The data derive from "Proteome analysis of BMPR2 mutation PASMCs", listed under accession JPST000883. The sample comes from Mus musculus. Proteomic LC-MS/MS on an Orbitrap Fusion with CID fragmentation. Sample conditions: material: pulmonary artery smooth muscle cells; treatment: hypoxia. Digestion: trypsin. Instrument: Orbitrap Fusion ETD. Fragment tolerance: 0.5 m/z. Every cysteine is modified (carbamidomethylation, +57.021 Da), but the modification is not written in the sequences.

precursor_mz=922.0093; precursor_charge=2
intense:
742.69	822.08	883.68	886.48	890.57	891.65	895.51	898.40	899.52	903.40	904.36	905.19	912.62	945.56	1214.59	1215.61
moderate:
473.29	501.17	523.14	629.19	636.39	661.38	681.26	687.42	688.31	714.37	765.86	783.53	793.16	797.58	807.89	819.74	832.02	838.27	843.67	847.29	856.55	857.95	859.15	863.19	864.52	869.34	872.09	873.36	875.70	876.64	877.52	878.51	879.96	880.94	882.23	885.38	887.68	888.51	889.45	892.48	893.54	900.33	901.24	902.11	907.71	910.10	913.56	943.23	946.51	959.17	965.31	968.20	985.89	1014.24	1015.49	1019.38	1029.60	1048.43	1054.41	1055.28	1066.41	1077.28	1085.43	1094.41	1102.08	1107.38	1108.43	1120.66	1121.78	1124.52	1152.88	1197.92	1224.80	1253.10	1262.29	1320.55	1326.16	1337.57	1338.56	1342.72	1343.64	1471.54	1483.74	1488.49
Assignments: 523.14 = y4+; 636.39 = y5+ +L; 945.56 = y8+ +PVI; 1214.59 = y11+ +PGD; 1342.72 = y12+ +K; 822.08 = y14++ +HY; 501.17 = b4+; 629.19 = b5+ +K; 898.40 = b8+ +PGD; 1094.41 = b10+ +PV; 1320.55 = b12+ +IL; 1483.74 = b13+ +Y; 742.69 = b13++; 473.29 = a4+ or y8++; 912.62 = parent-H2O++; 946.51 = y8+ isotope; 1215.61 = y11+ isotope; 1343.64 = y12+ isotope
Sequences that fit:
1) VTHYKPGDPVILYVNK: confident
Modifications: none
Elemental formula: C87H135N21O23
Mass error: +0.0 ppm
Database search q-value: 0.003
Protein match: Transmembrane 9 superfamily member 1 (Tm9sf1, Q9DBU0)
Residues: 33-48